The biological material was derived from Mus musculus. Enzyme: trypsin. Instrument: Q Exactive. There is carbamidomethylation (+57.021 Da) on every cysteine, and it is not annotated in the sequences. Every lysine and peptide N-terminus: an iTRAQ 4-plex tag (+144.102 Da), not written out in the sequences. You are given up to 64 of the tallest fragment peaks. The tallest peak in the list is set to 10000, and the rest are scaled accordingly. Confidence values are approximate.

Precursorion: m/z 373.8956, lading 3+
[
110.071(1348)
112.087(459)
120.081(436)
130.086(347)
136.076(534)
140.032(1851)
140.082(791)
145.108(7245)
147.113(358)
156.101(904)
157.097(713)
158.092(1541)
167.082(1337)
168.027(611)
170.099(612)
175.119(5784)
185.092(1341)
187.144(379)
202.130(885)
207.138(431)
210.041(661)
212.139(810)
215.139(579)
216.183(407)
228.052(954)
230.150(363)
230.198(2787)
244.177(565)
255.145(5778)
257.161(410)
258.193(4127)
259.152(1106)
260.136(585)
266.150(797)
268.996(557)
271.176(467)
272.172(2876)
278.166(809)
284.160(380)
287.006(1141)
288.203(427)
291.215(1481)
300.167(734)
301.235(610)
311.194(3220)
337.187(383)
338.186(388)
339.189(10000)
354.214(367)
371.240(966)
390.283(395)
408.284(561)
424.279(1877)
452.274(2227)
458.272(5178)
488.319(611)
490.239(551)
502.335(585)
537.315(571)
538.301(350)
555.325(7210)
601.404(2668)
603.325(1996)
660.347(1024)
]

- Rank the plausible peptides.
  * GHLLPSVPR, 99%

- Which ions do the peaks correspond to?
  110.071 -> Imm-H, 112.087 -> Imm-R-NH3, 145.108 -> whole tag, 157.097 -> PS-CO internal, 158.092 -> y(1)-NH3, 167.082 -> PS-H2O internal, 170.099 -> b(2)^2, 175.119 -> y(1), 185.092 -> PS internal, 202.130 -> b(1), 255.145 -> y(2)-NH3, 266.150 -> PSV-H2O internal, 272.172 -> y(2), 278.166 -> y(5)^2, 284.160 -> PSV internal, 311.194 -> a(2), 339.189 -> b(2), 354.214 -> y(3)-NH3, 371.240 -> y(3), 424.279 -> a(3), 452.274 -> b(3), 458.272 -> y(4), 537.315 -> y(5)-H2O, 538.301 -> y(5)-NH3, 555.325 -> y(5)